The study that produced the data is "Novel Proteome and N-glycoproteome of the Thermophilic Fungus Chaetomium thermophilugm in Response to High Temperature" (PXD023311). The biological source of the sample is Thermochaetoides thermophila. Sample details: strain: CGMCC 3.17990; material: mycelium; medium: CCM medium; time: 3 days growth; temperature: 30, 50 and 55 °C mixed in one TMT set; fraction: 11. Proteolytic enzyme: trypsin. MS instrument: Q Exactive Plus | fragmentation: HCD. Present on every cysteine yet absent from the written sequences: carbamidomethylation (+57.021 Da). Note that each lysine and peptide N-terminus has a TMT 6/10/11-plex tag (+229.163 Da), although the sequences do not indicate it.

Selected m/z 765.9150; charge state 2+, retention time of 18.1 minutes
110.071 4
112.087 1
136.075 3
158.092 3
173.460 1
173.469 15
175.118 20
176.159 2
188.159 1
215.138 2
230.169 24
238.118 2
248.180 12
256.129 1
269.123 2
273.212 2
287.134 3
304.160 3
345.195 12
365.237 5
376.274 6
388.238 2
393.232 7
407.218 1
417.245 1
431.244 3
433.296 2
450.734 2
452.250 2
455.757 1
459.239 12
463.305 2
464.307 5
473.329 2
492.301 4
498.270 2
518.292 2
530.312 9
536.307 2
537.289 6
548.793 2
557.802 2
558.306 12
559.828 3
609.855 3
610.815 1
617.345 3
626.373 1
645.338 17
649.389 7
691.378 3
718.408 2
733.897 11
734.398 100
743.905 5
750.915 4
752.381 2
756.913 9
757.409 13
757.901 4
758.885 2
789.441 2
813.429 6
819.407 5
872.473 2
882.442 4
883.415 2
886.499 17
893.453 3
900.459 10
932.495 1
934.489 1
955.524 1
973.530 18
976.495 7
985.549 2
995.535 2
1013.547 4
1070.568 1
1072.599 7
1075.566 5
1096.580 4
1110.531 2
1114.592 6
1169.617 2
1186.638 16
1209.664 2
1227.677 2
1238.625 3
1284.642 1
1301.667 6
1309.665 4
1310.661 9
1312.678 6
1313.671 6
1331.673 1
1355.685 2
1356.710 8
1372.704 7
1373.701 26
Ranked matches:
* DNVSPASITIER, probability 0.99
Modified residues: only the fixed ones; Calculated monoisotopic mass: 1529.8252 Da; Error: -6.4 ppm; Protein: Uncharacterized protein (CTHT_0036880, G0S7M7); Location: 362-373; Order not shown by the fragments: none
What each peak is: y1 175.118 | y2 304.160 | y3 417.245 | y4 518.292 | y6 718.408 | y7 789.441 | y8 886.499 | y9 973.530 | y10 1072.599 | y11 1186.638 | b1 345.195 | b2 459.239 | b3 558.306 | b4 645.338 | b6 813.429 | b7 900.459 | b8 1013.547 | b9 1114.592 | b10 1227.677 | b11 1356.710 | y1-NH3 158.092 | y2-NH3 287.134 | y9-H2O 955.524 | y11-NH3 1169.617 | b7-H2O 882.442 | b8-H2O 995.535 | b9-H2O 1096.580 | b10-H2O 1209.664 | a2 431.244 | a3 530.312 | a4 617.345 | a8 985.549 | p-H2O²⁺ 756.913 | p-NH3²⁺ 757.409 | int. SPA-H2O 238.118 | int. SPA 256.129 | immonium R-NH3 112.087 | tag ion 230.169